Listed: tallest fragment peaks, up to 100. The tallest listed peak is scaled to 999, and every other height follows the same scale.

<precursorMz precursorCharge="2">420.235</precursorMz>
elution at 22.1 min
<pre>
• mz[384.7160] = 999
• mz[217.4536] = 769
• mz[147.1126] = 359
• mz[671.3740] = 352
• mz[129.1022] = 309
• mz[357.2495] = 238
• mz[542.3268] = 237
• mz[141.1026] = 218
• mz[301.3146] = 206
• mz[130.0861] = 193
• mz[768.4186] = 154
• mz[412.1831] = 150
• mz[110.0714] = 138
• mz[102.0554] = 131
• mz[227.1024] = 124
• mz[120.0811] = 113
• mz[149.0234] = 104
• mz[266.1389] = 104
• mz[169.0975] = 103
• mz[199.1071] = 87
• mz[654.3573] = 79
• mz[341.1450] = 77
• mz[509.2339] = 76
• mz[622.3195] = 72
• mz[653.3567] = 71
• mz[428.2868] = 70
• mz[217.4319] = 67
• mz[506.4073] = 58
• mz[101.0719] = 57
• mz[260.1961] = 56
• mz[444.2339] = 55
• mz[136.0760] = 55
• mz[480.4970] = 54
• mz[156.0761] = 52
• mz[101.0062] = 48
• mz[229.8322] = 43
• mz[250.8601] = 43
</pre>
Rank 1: APENAPLK (prob. 99%)
Molecular formula: C37H62N10O12
Monoisotopic mass: 838.4549 Da
Matched intensity: 67%
Protein's organism: Mus musculus
Measured neutral mass: 838.455 Da
Cleavage: one end was not made by the enzyme
Order not fixed by the main ion series: none
Identified fragments:
102.06,imm E
129.10,y1-H2O
130.09,y1-NH3
141.10,a2
147.11,y1
169.10,b2
199.11,int(PE-CO)
227.10,int(PE)
260.20,y2
341.15,int(PEN)
357.25,y3
384.72,y7 2+
412.18,b4
428.29,y4
509.23,int(PENAP)
542.33,y5
622.32,int(PENAPL)
653.36,y6-H2O
671.37,y6
768.42,y7

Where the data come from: The origin of the sample is Mus musculus. The sample: strain: C57BL/10J; extract: SDS lysate, MED FASP LysC and trypsin digest. Protease used: trypsin. Instrument: Q Exactive HF; fragmentation: HCD.